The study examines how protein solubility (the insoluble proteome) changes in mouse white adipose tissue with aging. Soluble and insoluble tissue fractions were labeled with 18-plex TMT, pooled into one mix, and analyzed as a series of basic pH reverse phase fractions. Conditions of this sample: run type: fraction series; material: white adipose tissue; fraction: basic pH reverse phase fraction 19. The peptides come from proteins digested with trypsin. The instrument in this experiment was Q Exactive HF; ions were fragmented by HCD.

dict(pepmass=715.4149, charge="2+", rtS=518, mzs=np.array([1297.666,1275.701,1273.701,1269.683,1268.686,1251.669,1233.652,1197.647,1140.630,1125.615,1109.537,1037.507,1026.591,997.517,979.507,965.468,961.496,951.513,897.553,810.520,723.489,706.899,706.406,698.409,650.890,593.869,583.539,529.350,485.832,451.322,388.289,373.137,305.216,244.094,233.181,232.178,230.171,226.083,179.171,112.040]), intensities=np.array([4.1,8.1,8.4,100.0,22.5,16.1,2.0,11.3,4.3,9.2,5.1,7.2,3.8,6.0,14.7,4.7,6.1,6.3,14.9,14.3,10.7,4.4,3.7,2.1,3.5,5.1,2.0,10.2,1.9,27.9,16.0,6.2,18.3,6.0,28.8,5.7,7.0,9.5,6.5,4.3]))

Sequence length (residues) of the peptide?
The peptide is 7 residues long.

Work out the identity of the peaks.
y1 +K(tmtpro) 451.32
y4^2+ +SSK(tmtpro) 529.35
y5^2+ +E 593.87
y6^2+ +N 650.89
b2 +(ac)-SN 244.09
b3 +E 373.14
b6 +SSK(tmtpro) 979.51
b2-18 226.08
b6-18 961.50
a6 951.51
parent-18^2+ 706.41
parent-17^2+ 706.90
tag ion 305.22

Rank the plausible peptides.
(ac)-SNESSK(tmtpro)K(tmtpro) (confident, 98%)